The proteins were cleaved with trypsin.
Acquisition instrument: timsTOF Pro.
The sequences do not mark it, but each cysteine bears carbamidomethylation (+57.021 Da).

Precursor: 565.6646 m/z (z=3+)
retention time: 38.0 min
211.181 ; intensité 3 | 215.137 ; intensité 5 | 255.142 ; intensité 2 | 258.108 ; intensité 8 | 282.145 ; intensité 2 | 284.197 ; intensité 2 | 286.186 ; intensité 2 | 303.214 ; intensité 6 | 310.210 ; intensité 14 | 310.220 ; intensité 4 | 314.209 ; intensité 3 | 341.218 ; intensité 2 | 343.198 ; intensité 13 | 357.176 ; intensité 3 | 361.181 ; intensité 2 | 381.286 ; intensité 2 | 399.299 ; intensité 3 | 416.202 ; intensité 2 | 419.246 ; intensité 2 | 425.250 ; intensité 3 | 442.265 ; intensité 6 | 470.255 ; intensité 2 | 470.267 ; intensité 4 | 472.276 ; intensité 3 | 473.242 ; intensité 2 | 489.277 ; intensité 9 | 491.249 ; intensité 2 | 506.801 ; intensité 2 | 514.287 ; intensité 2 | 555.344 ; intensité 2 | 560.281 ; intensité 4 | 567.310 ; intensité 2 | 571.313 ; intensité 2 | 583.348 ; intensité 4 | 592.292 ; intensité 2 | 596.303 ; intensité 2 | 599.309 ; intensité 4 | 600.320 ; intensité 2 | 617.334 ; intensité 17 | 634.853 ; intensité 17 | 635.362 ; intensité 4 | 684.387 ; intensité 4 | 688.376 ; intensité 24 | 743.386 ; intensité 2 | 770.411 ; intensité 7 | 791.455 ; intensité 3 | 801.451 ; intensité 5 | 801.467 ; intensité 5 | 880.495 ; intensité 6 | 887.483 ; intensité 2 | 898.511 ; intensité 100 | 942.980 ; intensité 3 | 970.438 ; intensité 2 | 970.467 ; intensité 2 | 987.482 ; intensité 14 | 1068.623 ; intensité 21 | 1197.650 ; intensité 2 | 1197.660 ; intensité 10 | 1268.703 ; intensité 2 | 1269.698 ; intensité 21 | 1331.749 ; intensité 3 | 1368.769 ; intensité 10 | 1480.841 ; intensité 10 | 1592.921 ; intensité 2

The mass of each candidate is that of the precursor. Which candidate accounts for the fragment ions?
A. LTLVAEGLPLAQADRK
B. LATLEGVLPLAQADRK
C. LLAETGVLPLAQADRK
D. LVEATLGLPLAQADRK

A fits best.

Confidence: confident
Matched peaks: 215.137 (b2), 258.108 (AEG internal), 284.197 (LVA internal), 286.186 (y2-NH3), 303.214 (y2), 310.210 (b3-H2O), 314.209 (TLV internal), 357.176 (VAEG internal), 489.277 (y4), 596.303 (PLAQAD internal), 600.320 (y5-NH3), 617.334 (y5), 634.853 (y12^2), 684.387 (b7), 688.376 (y6), 791.455 (y15^2), 801.451 (y7), 880.495 (y8-H2O), 898.511 (y8), 1068.623 (y10), 1197.660 (y11), 1268.703 (y12), 1480.841 (y14)